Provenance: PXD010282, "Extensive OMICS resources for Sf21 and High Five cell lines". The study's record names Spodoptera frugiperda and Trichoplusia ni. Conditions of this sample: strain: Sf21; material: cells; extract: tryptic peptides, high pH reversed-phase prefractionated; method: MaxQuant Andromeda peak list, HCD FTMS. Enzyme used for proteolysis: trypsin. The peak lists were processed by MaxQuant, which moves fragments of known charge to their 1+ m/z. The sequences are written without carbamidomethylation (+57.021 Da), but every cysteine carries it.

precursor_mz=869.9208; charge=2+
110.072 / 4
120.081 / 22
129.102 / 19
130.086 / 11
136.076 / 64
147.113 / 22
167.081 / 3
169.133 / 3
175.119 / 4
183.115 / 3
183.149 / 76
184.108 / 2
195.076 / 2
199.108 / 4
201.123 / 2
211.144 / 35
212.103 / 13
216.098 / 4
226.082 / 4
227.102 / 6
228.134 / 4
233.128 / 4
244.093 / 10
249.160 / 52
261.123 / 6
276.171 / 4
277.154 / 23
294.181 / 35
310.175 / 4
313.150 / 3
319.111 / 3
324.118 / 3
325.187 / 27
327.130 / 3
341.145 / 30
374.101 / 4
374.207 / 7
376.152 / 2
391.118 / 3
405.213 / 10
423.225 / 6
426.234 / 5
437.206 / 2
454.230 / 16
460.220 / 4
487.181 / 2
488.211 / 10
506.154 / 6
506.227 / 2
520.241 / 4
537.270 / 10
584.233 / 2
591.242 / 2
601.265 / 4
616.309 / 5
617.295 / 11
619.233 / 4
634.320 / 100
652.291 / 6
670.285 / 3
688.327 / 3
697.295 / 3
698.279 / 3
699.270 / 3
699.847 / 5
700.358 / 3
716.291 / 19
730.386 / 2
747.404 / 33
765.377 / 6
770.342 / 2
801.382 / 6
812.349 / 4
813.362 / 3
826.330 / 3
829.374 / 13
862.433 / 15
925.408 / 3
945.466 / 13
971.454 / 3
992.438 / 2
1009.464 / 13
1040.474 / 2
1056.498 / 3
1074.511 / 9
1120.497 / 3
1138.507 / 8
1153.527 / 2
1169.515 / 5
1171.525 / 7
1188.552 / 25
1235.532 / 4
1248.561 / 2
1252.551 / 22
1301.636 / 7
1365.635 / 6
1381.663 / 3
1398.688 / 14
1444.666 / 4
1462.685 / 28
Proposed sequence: IYPLNEM(ox)DLPNEFK (0.99)
Monoisotopic mass: 1737.8284 Da | Mass error: -0.8 ppm | Matched intensity: 84% | Backbone bonds with an ion: 12 of 13 | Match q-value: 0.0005 | Protein: Translation initiation factor eIF2B subunit alpha (LOC118269579, A0A2H1VK25) | Protein positions: 239-252 | Taxon: Spodoptera frugiperda | Neutral mass: 1737.827 Da | Stretches of unproven order: I1-Y2
Identified fragments: 634.320 = y5; 183.149 = int(PL-CO); 136.076 = imm Y; 249.160 = a2; 211.144 = int(PL); 294.181 = y2; 747.404 = y6; 341.145 = int(PNE); 1462.685 = y12; 325.187 = int(PLN); 1188.552 = y10-CH4SO; 277.154 = b2; 147.113 = y1; 1252.551 = y10; 120.081 = imm F; 716.291 = int(PLNEM(ox)D); 129.102 = y1-H2O; 454.230 = int(PLNE); 862.433 = y7; 1398.688 = y12-CH4SO; 212.103 = int(PN); 945.466 = y8-CH4SO; 1009.464 = y8; 130.086 = y1-NH3; 617.295 = y5-NH3; 488.211 = int(PNEF); 244.093 = int(NE); 405.213 = y3-H2O; 537.270 = y4; 1074.511 = y9-CH4SO; 1138.507 = y9; 1301.636 = y11-CH4SO; 374.207 = b3; 423.225 = y3; 261.123 = int(YP); 506.154 = int(NEM(ox)D); 1365.635 = y11; 616.309 = y5-H2O; 1235.532 = y10-NH3; 1444.666 = y12-H2O; 601.265 = int(PLNEM(ox)); 233.128 = int(YP-CO); 520.241 = y4-NH3; 228.134 = int(LN); 226.082 = int(NE-H2O); 276.171 = y2-H2O; 216.098 = int(NE-CO); 1120.497 = y9-H2O; 1381.663 = b12-CH4SO; 376.152 = int(M(ox)DL); 992.438 = b8; 184.108 = int(PN-CO)